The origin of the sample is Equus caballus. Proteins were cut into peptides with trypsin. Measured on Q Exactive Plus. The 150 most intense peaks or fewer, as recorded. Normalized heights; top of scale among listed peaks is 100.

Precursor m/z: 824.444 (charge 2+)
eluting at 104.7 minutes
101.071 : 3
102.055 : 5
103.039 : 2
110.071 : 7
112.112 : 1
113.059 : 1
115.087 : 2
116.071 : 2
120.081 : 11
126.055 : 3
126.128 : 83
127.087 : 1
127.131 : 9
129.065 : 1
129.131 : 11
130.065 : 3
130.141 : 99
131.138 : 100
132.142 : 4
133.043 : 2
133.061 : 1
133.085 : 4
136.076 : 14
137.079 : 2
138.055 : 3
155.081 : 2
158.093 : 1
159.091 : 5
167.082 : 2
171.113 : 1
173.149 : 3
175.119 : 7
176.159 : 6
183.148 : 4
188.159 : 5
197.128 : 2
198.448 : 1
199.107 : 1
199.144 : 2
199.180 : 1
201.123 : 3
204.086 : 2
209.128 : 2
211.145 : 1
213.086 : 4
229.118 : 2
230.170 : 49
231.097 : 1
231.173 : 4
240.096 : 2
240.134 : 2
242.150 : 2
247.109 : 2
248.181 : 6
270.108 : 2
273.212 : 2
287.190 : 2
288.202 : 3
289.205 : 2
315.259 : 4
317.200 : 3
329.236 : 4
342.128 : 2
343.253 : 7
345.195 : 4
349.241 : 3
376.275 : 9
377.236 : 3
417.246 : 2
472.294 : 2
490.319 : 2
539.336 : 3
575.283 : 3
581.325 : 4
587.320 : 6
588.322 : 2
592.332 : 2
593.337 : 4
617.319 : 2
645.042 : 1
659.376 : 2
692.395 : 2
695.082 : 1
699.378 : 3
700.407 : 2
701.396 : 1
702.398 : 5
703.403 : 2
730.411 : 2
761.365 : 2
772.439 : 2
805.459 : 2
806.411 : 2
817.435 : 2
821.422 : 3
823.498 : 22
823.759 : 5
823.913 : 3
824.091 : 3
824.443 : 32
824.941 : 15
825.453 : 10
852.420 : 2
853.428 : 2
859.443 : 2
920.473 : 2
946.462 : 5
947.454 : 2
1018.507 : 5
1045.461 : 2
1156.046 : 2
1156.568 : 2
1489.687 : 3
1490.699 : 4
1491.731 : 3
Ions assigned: 376.275: y(1), 539.336: y(2), 702.398: y(3), 817.435: y(4), 343.253: b(1), 472.294: b(2), 587.320: b(3), 700.407: b(4), 946.462: b(6), 315.259: a(1), 102.055: imm. E, 136.076: imm. Y, 230.170: whole tag, 126.128: tag reporter, 127.131: tag reporter, 129.131: tag reporter, 130.141: tag reporter, 131.138: tag reporter, 132.142: tag reporter iso1, 137.079: imm. Y iso1, 231.173: whole tag iso1, 588.322: b(3) iso1, 703.403: y(3) iso1
Candidates:
1) (tmt)-LEDIMDYYK(tmt)	highly likely
Modified residues: a TMT 6/10/11-plex tag on the N-terminus and a TMT 6/10/11-plex tag on K9; Chemical formula: C70[13C]8H120N12[15N]2O22S; Share of listed intensity explained: 58%; Cleavages seen: 8 of 8; Source protein: Zinc-alpha-2-glycoprotein (AZGP1, A0A3Q2I8Y6); Residues: 126-134; Protein's organism: Equus caballus; Termini: one end was not made by the enzyme